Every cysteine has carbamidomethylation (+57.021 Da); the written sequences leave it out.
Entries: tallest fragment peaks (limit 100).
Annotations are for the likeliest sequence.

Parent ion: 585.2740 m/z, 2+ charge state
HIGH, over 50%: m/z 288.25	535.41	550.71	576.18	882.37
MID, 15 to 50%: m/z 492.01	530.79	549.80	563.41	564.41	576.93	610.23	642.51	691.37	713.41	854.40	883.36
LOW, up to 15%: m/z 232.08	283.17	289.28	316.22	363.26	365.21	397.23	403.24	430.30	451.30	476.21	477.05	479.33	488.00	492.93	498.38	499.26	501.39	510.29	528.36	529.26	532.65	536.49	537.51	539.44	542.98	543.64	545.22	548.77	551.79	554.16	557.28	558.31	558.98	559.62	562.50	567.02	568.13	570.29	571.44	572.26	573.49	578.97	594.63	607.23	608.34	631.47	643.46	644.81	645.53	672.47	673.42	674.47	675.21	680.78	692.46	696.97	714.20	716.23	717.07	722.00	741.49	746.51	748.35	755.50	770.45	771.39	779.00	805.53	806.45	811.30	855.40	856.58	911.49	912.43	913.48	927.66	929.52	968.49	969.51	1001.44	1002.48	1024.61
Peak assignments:
ion	m/z
y2 or a3	288.25
b3	316.22
y3	403.24
b4	479.33
y7^2	501.39
y8^2	549.80
y4	563.41
precursor-H2O^2	576.18
b5	607.23
y5-H2O	673.42
y5-H2O+i	674.47
y5	691.37
y5+i	692.46
y6	854.40
y6+i	855.40
b7	882.37
b7+i	883.36
y7	1001.44
y7+i	1002.48
Suggested sequence: APFYQCDIR - 99%
Mods: only the fixed ones | Elemental formula: C52H76N14O15S | Monoisotopic mass: 1168.5335 Da | Share of listed intensity explained: 33% | Bond coverage: 7 of 8 | Stretches of unproven order: I8-R9

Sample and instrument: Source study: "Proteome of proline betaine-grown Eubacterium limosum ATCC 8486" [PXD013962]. Sample from Eubacterium limosum. The sample: strain: ATCC 8486; material: cells; medium: defined medium with 50 mM proline betaine; treatment: growth substrate proline betaine. Protease for the digest: trypsin. The instrument in this experiment was Orbitrap Fusion. The fragment scans are low resolution (about ±0.5 m/z).